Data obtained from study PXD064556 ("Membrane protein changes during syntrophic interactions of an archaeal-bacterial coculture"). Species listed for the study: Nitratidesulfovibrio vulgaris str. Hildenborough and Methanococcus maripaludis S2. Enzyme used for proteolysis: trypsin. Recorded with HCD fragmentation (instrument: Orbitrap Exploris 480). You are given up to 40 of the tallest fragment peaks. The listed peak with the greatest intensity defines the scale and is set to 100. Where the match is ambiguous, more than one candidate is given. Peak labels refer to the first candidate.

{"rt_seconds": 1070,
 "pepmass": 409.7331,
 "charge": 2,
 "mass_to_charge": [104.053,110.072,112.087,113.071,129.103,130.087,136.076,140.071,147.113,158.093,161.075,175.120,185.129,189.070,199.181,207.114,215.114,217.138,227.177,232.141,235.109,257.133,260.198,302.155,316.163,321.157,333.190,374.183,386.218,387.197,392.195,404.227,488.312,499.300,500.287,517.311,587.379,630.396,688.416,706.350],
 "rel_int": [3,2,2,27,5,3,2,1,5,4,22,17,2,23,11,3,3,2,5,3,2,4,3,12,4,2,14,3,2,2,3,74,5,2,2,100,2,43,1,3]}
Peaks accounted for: 175.120 -> y1, 232.141 -> y2, 333.190 -> y3, 404.227 -> y4, 517.311 -> y5, 630.396 -> y6, 189.070 -> b2, 302.155 -> b3, 158.093 -> y1-NH3, 215.114 -> y2-NH3, 316.163 -> y3-NH3, 386.218 -> y4-H2O, 387.197 -> y4-NH3, 499.300 -> y5-H2O, 500.287 -> y5-NH3, 161.075 -> a2, 185.129 -> int LA, 199.181 -> int IL-CO, 227.177 -> int IL, 104.053 -> imm(M), 112.087 -> imm(R-NH3)
Leading candidate: GMILATGR (confidence 0.99)
Calculated monoisotopic mass: 817.4480 Da | Error: +4.4 ppm | Explained intensity: 82% | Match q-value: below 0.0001 | Protein match: Anaerobic glycerol-3-phosphate dehydrogenase, B subunit, putative (DVU_1939, Q72AQ3) | Protein positions: 311-318 | Observed mass: 817.452 Da | Order taken from the database: G1-M2